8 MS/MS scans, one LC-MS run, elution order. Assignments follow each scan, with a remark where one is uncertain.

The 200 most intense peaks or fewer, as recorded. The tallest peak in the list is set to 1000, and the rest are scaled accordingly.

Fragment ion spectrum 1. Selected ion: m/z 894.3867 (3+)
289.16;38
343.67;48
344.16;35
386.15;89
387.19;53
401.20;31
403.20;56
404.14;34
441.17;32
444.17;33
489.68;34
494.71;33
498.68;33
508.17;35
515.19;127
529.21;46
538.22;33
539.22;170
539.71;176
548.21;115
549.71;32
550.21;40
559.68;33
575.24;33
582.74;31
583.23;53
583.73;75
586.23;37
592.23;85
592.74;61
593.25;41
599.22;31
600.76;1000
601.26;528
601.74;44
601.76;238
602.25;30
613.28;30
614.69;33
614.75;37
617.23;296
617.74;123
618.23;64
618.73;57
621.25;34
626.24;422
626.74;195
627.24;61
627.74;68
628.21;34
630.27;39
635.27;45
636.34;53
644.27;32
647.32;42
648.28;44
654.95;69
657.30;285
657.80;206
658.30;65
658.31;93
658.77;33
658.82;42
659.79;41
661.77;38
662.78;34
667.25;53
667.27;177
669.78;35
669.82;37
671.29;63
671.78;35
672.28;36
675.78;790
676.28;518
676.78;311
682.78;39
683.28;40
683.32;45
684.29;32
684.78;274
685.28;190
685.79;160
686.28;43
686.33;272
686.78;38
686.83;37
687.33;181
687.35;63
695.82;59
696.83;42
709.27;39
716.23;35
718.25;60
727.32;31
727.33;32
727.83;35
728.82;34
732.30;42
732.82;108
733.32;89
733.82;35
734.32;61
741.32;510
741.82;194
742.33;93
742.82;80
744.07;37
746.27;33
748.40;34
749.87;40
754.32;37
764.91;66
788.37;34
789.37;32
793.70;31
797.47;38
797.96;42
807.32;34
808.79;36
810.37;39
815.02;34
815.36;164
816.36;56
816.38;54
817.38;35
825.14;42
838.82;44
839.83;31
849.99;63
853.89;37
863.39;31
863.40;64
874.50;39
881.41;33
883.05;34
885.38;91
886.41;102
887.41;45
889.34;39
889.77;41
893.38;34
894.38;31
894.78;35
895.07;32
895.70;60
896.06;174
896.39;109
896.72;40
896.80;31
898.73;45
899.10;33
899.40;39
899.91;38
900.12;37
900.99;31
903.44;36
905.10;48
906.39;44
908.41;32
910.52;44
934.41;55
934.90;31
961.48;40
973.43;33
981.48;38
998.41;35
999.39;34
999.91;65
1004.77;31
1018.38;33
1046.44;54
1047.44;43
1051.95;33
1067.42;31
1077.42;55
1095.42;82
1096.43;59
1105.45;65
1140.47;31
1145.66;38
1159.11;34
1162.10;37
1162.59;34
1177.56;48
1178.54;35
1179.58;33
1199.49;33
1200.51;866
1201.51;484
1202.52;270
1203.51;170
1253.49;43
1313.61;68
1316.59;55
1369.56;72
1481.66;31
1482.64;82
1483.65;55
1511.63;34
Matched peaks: 289.16 y2, 343.67 y5^2+, 386.15 int. PGC(+57.02)A, 403.20 y3, 489.68 b8-H2O^2+, 498.68 b8^2+, 529.21 b4, 539.22 b9-H2O^2+, 539.71 b9-H2O^2+ 13C, 548.21 b9^2+, 583.23 b10-NH3^2+, 583.73 b10-NH3^2+ 13C, 586.23 b5, 592.23 y10-NH3^2+, 592.74 y10-NH3^2+ 13C, 600.76 y10^2+, 601.26 y10^2+ 13C, 601.76 y10^2+ 13C2, 626.24 b11-H2O^2+, 626.74 b11-H2O^2+ 13C, 627.24 b11-H2O^2+ 13C2, 648.28 y11-H2O^2+, 657.30 y11^2+, 657.80 y11^2+ 13C, 658.30 y11^2+ 13C2, 675.78 b12-H2O^2+, 676.28 b12-H2O^2+ 13C, 676.78 b12-H2O^2+ 13C2, 684.78 b12^2+, 685.28 b12^2+ 13C, 685.79 b12^2+ 13C2, 686.28 b12^2+ 13C3, 686.33 y5, 687.33 y5 13C, 732.30 b13-H2O^2+, 741.32 b13^2+, 741.82 b13^2+ 13C, 742.33 b13^2+ 13C2, 742.82 b13^2+ 13C3, 746.27 b6, 815.36 y6, 816.36 y6 13C, 886.41 y7, 887.41 y7 13C, 894.38 precursor^3+, 998.41 b18^2+, 1046.44 y8, 1047.44 y8 13C, 1077.42 b9-H2O, 1095.42 b9, 1096.43 b9 13C, 1200.51 y10, 1201.51 y10 13C, 1202.52 y10 13C2, 1313.61 y11, 1481.66 b13, 1482.64 y13-NH3, 1483.65 y13-NH3 13C
What it could be: {"RDPC(+57.02)GC(+57.02)YSVSSVLPGC(+57.02)AEPWNNR": "99%"}

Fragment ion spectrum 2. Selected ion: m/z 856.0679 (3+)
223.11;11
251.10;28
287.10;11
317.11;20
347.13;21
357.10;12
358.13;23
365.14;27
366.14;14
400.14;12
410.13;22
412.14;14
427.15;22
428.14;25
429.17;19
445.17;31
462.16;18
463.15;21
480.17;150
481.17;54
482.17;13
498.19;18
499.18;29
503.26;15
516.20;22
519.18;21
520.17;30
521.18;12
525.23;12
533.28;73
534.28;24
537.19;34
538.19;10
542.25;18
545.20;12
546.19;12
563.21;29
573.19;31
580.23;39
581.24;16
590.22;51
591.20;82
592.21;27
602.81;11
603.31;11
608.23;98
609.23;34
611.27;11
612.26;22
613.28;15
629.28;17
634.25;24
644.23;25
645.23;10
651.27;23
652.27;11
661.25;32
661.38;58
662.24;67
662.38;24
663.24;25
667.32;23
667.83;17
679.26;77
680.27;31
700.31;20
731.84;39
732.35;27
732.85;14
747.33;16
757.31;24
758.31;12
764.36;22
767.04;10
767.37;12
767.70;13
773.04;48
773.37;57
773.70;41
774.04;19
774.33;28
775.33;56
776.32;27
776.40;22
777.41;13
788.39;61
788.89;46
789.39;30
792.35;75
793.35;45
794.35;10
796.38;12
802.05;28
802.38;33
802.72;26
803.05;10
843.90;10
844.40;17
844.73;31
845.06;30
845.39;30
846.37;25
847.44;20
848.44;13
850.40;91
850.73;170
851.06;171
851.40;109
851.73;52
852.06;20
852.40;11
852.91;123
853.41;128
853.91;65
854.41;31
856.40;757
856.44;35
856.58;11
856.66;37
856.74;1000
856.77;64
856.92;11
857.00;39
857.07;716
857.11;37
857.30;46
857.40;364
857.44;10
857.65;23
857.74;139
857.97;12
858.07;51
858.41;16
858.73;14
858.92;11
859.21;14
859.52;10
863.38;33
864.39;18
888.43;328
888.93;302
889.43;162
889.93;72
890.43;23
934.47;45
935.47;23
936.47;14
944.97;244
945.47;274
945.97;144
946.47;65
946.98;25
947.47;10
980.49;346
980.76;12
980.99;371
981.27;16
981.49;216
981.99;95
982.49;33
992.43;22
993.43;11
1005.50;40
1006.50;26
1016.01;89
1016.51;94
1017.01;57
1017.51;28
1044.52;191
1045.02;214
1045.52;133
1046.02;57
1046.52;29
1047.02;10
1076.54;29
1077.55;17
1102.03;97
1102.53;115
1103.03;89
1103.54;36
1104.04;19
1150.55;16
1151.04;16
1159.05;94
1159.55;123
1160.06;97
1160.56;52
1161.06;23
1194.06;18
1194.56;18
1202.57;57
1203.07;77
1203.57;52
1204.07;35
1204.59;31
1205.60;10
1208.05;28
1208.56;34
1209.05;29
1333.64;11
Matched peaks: 223.11 a2, 251.10 b2, 287.10 int. NDG, 317.11 int. SND, 347.13 b3-H2O, 358.13 int. NDGA, 365.14 b3, 366.14 b3 13C, 462.16 b4-H2O, 463.15 b4-NH3, 480.17 b4, 481.17 b4 13C, 482.17 b4 13C2, 519.18 b5-H2O, 520.17 b5-NH3, 533.28 y4, 534.28 y4 13C, 537.19 b5, 538.19 b5 13C, 580.23 a6, 581.24 a6 13C, 590.22 b6-H2O, 591.20 b6-NH3, 592.21 b6-NH3 13C, 608.23 b6, 609.23 b6 13C, 651.27 a7, 652.27 a7 13C, 661.25 b7-H2O, 661.38 y5, 662.24 b7-NH3, 662.38 y5 13C, 663.24 b7-NH3 13C, 679.26 b7, 680.27 b7 13C, 764.36 a8, 774.33 b8-H2O, 775.33 b8-NH3, 776.32 b8-NH3 13C, 792.35 b8, 793.35 b8 13C, 794.35 b8 13C2, 843.90 y15-NH3^2+, 844.40 y15-NH3^2+ 13C, 846.37 b9-NH3, 850.40 precursor-NH3^3+, 850.73 precursor-NH3^3+ 13C, 851.06 precursor-NH3^3+ 13C2, 851.40 precursor-NH3^3+ 13C3, 863.38 b9, 864.39 b9 13C, 992.43 b10, 993.43 b10 13C
What it could be: {"YSNDGAALAELEEQAASANKPNFR": "90%"}

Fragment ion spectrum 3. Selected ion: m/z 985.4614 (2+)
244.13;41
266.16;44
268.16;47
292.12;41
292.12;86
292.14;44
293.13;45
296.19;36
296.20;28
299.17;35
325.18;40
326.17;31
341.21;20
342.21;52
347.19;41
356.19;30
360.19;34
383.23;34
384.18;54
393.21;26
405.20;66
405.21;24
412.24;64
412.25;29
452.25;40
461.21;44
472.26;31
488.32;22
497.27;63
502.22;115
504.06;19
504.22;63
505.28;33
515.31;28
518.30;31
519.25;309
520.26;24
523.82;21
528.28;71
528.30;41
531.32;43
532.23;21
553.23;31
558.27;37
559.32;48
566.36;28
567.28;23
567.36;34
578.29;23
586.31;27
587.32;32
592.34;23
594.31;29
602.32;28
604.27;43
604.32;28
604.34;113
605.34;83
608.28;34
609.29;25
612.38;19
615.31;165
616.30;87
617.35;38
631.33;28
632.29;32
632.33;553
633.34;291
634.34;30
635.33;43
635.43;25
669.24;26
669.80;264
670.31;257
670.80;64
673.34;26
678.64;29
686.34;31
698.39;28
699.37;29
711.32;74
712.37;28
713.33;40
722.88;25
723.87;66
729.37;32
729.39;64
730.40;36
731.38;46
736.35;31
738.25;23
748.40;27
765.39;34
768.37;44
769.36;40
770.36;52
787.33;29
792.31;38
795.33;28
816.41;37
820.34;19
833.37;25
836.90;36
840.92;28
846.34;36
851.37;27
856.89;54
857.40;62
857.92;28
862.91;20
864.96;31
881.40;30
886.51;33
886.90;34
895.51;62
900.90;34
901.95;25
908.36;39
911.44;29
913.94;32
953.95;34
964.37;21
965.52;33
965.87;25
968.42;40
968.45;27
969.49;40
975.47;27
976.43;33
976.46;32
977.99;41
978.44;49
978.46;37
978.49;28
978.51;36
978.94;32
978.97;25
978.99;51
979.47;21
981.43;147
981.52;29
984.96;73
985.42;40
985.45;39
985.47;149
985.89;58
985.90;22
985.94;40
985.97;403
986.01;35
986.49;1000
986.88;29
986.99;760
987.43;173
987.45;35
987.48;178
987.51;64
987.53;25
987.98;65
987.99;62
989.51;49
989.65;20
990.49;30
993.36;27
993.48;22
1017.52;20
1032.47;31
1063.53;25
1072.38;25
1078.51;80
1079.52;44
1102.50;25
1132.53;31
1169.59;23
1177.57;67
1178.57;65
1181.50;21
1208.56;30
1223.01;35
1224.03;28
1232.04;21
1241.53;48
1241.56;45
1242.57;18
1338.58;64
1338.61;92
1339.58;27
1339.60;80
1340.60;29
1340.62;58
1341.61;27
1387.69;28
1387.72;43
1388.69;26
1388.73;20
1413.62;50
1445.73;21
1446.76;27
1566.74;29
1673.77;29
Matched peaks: 292.12 b2, 325.18 int. NLP, 356.19 int. QLN, 405.21 b3, 502.22 b4-NH3, 519.25 b4, 520.26 b4 13C, 604.34 a5, 615.31 b5-NH3, 632.33 b5, 633.34 b5 13C, 634.34 b5 13C2, 669.80 y11^2+, 670.31 y11^2+ 13C, 712.37 b6-NH3, 729.39 b6, 730.40 b6 13C, 769.36 y6, 976.46 precursor-H2O^2+, 981.43 y8, 985.47 precursor^2+, 989.51 b8, 1241.56 y10, 1242.57 y10 13C, 1338.61 y11
What it could be: {"YQLNLPPYPDTAC(+57.02)VYR": "90%"}

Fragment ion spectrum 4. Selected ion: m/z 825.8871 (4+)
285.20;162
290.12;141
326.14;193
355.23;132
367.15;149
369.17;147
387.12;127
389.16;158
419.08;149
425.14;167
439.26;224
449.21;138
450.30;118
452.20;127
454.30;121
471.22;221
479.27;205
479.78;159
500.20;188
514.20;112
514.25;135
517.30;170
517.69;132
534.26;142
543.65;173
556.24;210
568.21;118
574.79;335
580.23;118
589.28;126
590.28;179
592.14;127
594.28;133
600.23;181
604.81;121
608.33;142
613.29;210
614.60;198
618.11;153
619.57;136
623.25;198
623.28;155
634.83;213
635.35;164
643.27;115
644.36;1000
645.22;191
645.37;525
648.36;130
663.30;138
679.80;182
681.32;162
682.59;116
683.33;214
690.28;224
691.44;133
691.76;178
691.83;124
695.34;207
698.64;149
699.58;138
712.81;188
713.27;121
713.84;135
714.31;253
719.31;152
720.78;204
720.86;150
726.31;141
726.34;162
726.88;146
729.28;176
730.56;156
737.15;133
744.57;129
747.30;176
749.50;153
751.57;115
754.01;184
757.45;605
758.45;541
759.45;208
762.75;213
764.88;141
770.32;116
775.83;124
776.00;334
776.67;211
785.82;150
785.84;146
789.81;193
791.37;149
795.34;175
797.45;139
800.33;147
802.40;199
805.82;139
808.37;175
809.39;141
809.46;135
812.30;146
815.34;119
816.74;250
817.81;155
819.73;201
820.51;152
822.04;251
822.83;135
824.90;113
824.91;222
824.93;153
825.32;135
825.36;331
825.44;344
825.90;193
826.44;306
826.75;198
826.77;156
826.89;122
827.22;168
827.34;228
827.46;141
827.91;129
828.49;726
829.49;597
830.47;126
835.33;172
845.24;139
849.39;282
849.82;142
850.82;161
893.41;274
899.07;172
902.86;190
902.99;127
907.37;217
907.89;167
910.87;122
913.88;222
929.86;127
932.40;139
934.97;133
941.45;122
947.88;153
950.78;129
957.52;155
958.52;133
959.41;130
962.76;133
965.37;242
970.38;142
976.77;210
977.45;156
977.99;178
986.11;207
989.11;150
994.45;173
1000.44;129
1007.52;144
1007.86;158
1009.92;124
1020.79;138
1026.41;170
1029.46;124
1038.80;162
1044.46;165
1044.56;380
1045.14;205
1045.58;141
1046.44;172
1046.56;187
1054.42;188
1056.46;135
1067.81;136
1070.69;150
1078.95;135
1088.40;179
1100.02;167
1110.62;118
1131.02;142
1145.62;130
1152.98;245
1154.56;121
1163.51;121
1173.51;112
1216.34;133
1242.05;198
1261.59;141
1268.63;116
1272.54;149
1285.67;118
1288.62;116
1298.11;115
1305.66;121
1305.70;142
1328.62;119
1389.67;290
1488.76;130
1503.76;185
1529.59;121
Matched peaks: 355.23 b4, 479.27 y8^2+, 644.36 y5, 757.45 y6, 758.45 y6 13C, 759.45 y6 13C2, 764.88 y15-NH3^2+, 828.49 y7, 829.49 y7 13C, 957.52 y8, 958.52 y8 13C, 977.99 y19-NH3^2+, 1044.56 y9, 1145.62 y10, 1163.51 b23-H2O^2+, 1272.54 b25^2+, 1285.67 y12-H2O, 1488.76 y14
What it could be: {"AVLASM(+15.99)DNENMHTPDIGGQGTTSEAIQDIIR": "35%", "AVLASMDNENM(+15.99)HTPDIGGQGTTSEAIQDIIR": "25%"}
Localization is not certain.

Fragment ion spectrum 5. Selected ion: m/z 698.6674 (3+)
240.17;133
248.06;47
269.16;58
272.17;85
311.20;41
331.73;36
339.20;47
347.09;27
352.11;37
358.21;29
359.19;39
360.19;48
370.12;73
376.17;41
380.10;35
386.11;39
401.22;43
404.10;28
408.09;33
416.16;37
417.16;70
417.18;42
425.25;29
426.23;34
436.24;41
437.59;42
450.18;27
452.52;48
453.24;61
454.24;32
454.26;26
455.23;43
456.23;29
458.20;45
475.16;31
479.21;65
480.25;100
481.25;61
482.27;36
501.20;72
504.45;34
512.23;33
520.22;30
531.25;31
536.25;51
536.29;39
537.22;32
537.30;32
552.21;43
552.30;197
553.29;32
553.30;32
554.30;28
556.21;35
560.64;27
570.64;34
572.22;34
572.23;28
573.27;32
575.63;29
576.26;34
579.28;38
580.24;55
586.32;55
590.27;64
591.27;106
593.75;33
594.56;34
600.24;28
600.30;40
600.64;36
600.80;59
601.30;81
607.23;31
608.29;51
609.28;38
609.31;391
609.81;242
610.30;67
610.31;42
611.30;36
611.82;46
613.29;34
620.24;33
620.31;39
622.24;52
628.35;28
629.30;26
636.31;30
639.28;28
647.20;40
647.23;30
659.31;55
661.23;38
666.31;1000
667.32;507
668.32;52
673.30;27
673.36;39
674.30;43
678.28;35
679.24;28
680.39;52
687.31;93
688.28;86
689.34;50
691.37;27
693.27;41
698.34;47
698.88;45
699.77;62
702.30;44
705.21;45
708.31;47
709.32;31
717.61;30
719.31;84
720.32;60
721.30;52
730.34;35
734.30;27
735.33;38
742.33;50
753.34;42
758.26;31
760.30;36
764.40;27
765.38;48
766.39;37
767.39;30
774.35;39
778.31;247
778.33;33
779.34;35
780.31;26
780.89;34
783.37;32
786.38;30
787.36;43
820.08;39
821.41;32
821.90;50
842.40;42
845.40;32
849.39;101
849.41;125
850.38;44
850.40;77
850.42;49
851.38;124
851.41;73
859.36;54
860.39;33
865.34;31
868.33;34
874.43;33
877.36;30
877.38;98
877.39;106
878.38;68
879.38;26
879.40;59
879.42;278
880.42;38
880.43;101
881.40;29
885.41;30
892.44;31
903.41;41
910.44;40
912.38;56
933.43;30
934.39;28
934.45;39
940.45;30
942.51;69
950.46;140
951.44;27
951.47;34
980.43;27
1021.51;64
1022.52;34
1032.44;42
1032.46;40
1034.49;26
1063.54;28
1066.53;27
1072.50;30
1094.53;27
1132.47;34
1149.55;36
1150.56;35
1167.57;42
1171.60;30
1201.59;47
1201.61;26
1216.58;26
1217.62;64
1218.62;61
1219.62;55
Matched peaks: 359.19 b4, 408.09 int. SC(+57.02)C(+57.02), 480.25 y4, 501.20 b5-H2O, 591.27 y5-H2O, 600.30 y12-H2O^2+, 600.80 y12-NH3^2+, 601.30 y12-NH3^2+ 13C, 608.29 y17^3+, 609.28 y5, 609.31 y12^2+, 609.81 y12^2+ 13C, 610.31 y12^2+ 13C2, 661.23 b6-H2O, 666.31 y6, 667.32 y6 13C, 668.32 y6 13C2, 679.24 b6, 760.30 b7-H2O, 765.38 y7, 778.31 b7, 849.39 a8, 850.40 a8 13C, 859.36 b8-H2O, 877.39 b8, 879.42 y8, 903.41 y17-NH3^2+, 933.43 y9-NH3, 950.46 y9, 1063.54 y10, 1217.62 y12, 1218.62 y12 13C, 1219.62 y12 13C2
What it could be: {"SALSC(+57.02)C(+57.02)VVPGLANVGEYAAR": "90%"}

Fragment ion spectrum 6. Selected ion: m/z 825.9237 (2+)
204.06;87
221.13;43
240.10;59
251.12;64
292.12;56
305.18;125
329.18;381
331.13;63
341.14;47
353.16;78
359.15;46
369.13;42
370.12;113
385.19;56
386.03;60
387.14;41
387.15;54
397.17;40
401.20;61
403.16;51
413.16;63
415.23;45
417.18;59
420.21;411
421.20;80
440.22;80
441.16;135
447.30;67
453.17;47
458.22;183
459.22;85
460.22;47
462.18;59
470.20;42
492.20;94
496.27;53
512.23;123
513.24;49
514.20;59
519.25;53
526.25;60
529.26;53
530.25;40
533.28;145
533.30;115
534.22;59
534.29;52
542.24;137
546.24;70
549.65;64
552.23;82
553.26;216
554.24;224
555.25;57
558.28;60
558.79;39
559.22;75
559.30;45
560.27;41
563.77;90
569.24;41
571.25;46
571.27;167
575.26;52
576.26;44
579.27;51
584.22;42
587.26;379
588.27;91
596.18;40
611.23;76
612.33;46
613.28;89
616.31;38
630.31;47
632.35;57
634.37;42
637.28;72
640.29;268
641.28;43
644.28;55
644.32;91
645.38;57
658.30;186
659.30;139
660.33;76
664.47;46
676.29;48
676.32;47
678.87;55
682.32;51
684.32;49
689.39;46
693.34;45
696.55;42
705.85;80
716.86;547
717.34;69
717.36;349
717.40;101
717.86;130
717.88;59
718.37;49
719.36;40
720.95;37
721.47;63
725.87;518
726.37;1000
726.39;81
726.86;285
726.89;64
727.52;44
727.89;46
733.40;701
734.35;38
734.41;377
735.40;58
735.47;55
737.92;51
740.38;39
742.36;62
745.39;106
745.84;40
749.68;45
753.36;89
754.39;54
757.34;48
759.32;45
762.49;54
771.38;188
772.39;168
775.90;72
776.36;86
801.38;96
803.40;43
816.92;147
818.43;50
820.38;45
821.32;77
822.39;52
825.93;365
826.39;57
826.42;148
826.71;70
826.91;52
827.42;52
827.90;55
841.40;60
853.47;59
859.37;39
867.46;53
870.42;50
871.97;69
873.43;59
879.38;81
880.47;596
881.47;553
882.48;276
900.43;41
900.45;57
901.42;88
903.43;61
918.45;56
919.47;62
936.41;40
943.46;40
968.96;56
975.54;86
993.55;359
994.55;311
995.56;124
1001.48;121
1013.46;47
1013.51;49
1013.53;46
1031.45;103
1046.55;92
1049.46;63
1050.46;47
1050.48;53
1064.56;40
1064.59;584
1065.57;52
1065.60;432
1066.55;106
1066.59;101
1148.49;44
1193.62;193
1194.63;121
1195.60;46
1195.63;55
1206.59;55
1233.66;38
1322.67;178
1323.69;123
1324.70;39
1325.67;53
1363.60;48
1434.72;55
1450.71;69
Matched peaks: 305.18 y3, 329.18 b3, 420.21 y4, 440.22 b4-H2O, 458.22 b4, 459.22 b4 13C, 460.22 b4 13C2, 533.30 y5, 569.24 b5-H2O, 587.26 b5, 588.27 b5 13C, 632.35 y6, 640.29 b6-H2O, 641.28 b6-NH3, 658.30 b6, 659.30 b6 13C, 716.86 y13-H2O^2+, 717.34 y13-NH3^2+, 717.36 y13-H2O^2+ 13C, 717.86 y13-H2O^2+ 13C2, 718.37 y13-H2O^2+ 13C3, 725.87 y13^2+, 733.40 y7, 734.41 y7 13C, 753.36 b7-H2O, 771.38 b7, 772.39 b7 13C, 816.92 precursor-H2O^2+, 825.93 precursor^2+, 880.47 y8, 881.47 y8 13C, 882.48 y8 13C2, 900.45 b8-H2O, 901.42 b8-NH3, 918.45 b8, 975.54 y9-H2O, 993.55 y9, 994.55 y9 13C, 995.56 y9 13C2, 1001.48 b9-H2O, 1064.59 y10, 1065.60 y10 13C, 1066.59 y10 13C2, 1193.62 y11, 1194.63 y11 13C, 1195.63 y11 13C2, 1322.67 y12, 1450.71 y13
What it could be: {"TVQEEALFTVLDASK": "99%"}

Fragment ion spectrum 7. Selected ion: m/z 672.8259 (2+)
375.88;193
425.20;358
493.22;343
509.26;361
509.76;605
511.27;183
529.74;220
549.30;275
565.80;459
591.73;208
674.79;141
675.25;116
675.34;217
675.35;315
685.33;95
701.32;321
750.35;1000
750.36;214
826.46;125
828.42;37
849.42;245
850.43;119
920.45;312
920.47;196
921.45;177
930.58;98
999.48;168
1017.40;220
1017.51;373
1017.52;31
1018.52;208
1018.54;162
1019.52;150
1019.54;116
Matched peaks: 425.20 b4, 493.22 y3, 509.26 y9^2+, 565.80 y10^2+, 750.36 y6, 849.42 y7, 850.43 y7 13C, 920.47 y8, 1017.52 y9
What it could be: {"(+42.01)-GDIPAVGLSC(+57.02)WK": "99%"}

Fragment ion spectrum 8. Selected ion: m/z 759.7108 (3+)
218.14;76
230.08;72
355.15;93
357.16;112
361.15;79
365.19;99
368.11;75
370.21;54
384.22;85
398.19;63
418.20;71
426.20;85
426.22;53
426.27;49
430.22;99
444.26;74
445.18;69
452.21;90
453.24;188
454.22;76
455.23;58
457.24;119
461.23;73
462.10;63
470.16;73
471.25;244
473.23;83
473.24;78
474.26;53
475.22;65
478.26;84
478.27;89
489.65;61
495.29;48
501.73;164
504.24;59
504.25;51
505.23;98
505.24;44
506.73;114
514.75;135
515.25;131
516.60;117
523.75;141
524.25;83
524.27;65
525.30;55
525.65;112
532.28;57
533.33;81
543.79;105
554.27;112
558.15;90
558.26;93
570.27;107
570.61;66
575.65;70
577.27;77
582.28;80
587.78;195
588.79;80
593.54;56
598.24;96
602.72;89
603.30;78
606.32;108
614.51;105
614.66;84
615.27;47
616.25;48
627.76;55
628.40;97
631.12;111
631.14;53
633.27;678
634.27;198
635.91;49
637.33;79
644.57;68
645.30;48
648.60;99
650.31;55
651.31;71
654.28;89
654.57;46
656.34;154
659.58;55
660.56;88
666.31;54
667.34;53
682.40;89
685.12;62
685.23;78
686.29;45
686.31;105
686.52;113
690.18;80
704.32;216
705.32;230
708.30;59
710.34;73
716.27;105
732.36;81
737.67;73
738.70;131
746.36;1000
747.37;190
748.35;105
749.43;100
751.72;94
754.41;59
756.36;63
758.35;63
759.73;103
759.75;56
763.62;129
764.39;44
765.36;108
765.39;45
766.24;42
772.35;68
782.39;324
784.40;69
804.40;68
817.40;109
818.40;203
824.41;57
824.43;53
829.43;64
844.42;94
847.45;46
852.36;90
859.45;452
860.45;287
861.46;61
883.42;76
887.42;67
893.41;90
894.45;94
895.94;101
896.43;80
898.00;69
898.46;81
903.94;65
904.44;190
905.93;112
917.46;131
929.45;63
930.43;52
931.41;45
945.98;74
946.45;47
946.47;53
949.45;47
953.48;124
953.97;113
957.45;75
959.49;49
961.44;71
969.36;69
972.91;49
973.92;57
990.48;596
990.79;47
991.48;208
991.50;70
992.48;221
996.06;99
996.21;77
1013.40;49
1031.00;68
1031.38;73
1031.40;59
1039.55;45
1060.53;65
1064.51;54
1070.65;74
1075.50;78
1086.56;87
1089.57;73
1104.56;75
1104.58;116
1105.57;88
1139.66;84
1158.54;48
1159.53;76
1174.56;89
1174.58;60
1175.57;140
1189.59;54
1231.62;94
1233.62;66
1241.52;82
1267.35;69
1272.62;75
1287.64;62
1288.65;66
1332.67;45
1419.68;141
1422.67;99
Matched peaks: 355.15 b4-NH3, 430.22 y7^2+, 453.24 b5-H2O, 454.22 b5-NH3, 471.25 b5, 475.22 int. PDVY, 504.24 y4, 615.27 y5-H2O, 616.25 y5-NH3, 633.27 y5, 666.31 b7-NH3, 704.32 int. PDVYTQ, 746.36 y6, 747.37 y6 13C, 764.39 b8-H2O, 765.36 b8-NH3, 782.39 b8, 859.45 y7, 860.45 y7 13C, 903.94 y15^2+, 953.48 y16^2+, 990.48 y8, 991.48 y8 13C, 992.48 y8 13C2, 1174.56 b11, 1231.62 y10, 1287.64 b12, 1288.65 b12 13C, 1332.67 y11
What it could be: {"TVGNVPDVYTQIMLLENENK": "90%"}

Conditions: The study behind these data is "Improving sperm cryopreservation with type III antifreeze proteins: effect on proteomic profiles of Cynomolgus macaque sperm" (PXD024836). The study asks how antifreeze protein III (AFP III) protects cynomolgus macaque sperm during cryopreservation. Sperm proteomes of three groups were compared: fresh sperm, sperm frozen-thawed without AFP III, and sperm frozen-thawed with 0.1 µg/ml AFP III. Washed sperm were sonicated in lysis buffer, and protein was quantified by BCA and digested with trypsin. Peptides were separated on a 25 cm C18 column with a nanoElute UHPLC and analysed label-free on a timsTOF Pro in PASEF mode. The sample: organism: Macaca fascicularis; material: sperm. Enzyme: trypsin. Tandem mass spectra were obtained on timsTOF Pro.